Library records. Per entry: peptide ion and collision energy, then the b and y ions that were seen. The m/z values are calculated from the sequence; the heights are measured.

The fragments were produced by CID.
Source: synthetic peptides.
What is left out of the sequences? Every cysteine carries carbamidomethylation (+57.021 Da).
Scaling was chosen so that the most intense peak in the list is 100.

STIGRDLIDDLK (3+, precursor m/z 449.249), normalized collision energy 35
ion at 147.113, 0.95 <y1>
ion at 188.116, 0.07 <y3^2>
ion at 189.087, 14.73 <b2>
ion at 245.629, 0.21 <y4^2>
ion at 258.150, 0.39 <b5^2>
ion at 260.197, 34.30 <y2>
ion at 302.171, 2.79 <b3>
ion at 315.664, 0.52 <b6^2>
ion at 359.193, 0.59 <b4>
ion at 372.206, 5.98 <b7^2>
ion at 375.224, 1.96 <y3>
ion at 416.227, 0.35 <y7^2>
ion at 428.748, 6.26 <b8^2>
ion at 486.261, 1.39 <b9^2>
ion at 490.251, 7.92 <y4>
ion at 494.277, 0.53 <y8^2>
ion at 515.294, 0.59 <b5>
ion at 522.788, 35.35 <y9^2>
ion at 543.775, 15.86 <b10^2>
ion at 579.330, 100.00 <y10^2>
ion at 600.317, 0.73 <b11^2>
ion at 603.335, 8.61 <y5>
ion at 629.854, 4.82 <y11^2>
ion at 630.321, 4.82 <b6>
ion at 716.419, 0.69 <y6>
ion at 743.405, 2.85 <b7>
ion at 831.446, 0.25 <y7>
ion at 856.489, 0.17 <b8>
ion at 971.516, 0.04 <b9>
ion at 1086.543, 0.05 <b10>

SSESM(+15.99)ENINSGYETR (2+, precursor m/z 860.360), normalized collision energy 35
ion at 276.167, 9.11 <y2>
ion at 304.114, 0.84 <b3>
ion at 391.146, 1.85 <b4>
ion at 405.209, 18.38 <y3>
ion at 413.688, 0.16 <y7^2>
ion at 470.230, 0.17 <y8^2>
ion at 527.252, 0.87 <y9^2>
ion at 538.181, 2.36 <b5>
ion at 568.273, 10.81 <y4>
ion at 625.294, 31.69 <y5>
ion at 665.291, 2.85 <y11^2>
ion at 667.224, 6.84 <b6>
ion at 708.807, 11.17 <y12^2>
ion at 712.326, 45.07 <y6>
ion at 773.328, 8.92 <y13^2>
ion at 781.267, 7.44 <b7>
ion at 816.844, 3.34 <y14^2>
ion at 826.369, 100.00 <y7>
ion at 894.351, 26.81 <b8>
ion at 939.453, 24.49 <y8>
ion at 1008.394, 13.06 <b9>
ion at 1053.496, 30.54 <y9>
ion at 1095.426, 10.02 <b10>
ion at 1152.447, 2.49 <b11>
ion at 1182.539, 23.44 <y10>
ion at 1315.511, 10.28 <b12>
ion at 1329.574, 5.92 <y11>
ion at 1416.606, 6.67 <y12>
ion at 1444.553, 6.39 <b13>
ion at 1545.601, 3.01 <b14>
ion at 1545.649, 3.01 <y13>

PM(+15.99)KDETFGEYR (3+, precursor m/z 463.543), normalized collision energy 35
ion at 175.119, 1.77 <y1>
ion at 187.099, 0.87 <b3^2>
ion at 234.116, 0.11 <y3^2>
ion at 244.612, 2.08 <b4^2>
ion at 245.095, 4.26 <b2>
ion at 262.627, 1.92 <y4^2>
ion at 309.134, 4.48 <b5^2>
ion at 336.161, 22.99 <y5^2>
ion at 338.182, 45.87 <y2>
ion at 359.657, 10.00 <b6^2>
ion at 373.190, 3.26 <b3>
ion at 433.192, 18.81 <b7^2>
ion at 451.206, 0.31 <y7^2>
ion at 467.225, 4.21 <y3>
ion at 488.217, 3.70 <b4>
ion at 508.720, 3.49 <y8^2>
ion at 524.246, 100.00 <y4>
ion at 526.224, 17.60 <b9^2>
ion at 572.767, 5.70 <y9^2>
ion at 607.755, 0.96 <b10^2>
ion at 617.260, 10.06 <b5>
ion at 646.285, 8.71 <y10^2>
ion at 671.315, 32.35 <y5>
ion at 718.308, 6.38 <b6>
ion at 772.362, 4.17 <y6>
ion at 865.376, 0.66 <b7>
ion at 901.405, 0.49 <y7>
ion at 922.398, 0.13 <b8>
ion at 1016.432, 0.61 <y8>
ion at 1051.440, 0.03 <b9>
ion at 1144.527, 0.02 <y9>
ion at 1214.503, 0.02 <b10>

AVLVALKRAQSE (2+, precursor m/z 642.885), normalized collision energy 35
ion at 235.092, 3.22 <y2>
ion at 284.197, 44.43 <b3>
ion at 348.244, 0.39 <b7^2>
ion at 359.696, 0.99 <y6^2>
ion at 363.151, 1.66 <y3>
ion at 383.265, 13.43 <b4>
ion at 416.238, 6.23 <y7^2>
ion at 426.295, 8.60 <b8^2>
ion at 434.188, 2.17 <y4>
ion at 451.756, 28.08 <y8^2>
ion at 454.302, 21.66 <b5>
ion at 461.813, 0.96 <b9^2>
ion at 501.291, 46.00 <y9^2>
ion at 525.843, 8.97 <b10^2>
ion at 557.833, 93.16 <y10^2>
ion at 567.386, 11.24 <b6>
ion at 569.359, 8.75 <b11^2>
ion at 590.289, 56.45 <y5>
ion at 607.367, 8.20 <y11^2>
ion at 695.481, 0.65 <b7>
ion at 718.384, 68.26 <y6>
ion at 831.468, 59.81 <y7>
ion at 851.583, 14.43 <b8>
ion at 902.505, 100.00 <y8>
ion at 922.620, 8.20 <b9>
ion at 1001.574, 27.08 <y9>
ion at 1050.678, 2.50 <b10>
ion at 1114.658, 10.36 <y10>
ion at 1137.710, 0.51 <b11>
ion at 1213.726, 0.04 <y11>

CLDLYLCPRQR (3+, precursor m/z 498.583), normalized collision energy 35
ion at 175.119, 2.01 <y1>
ion at 230.143, 1.23 <y3^2>
ion at 274.122, 9.15 <b2>
ion at 278.669, 0.59 <y4^2>
ion at 303.178, 0.76 <y2>
ion at 358.685, 5.12 <y5^2>
ion at 389.149, 9.17 <b3>
ion at 415.227, 12.66 <y6^2>
ion at 459.279, 0.85 <y3>
ion at 502.233, 0.17 <b4>
ion at 553.300, 20.89 <y8^2>
ion at 556.331, 1.40 <y4>
ion at 610.814, 100.00 <y9^2>
ion at 660.315, 0.85 <b10^2>
ion at 665.296, 0.92 <b5>
ion at 667.356, 4.30 <y10^2>
ion at 716.362, 0.48 <y5>
ion at 778.380, 1.15 <b6>
ion at 829.446, 0.04 <y6>
ion at 938.411, 0.23 <b7>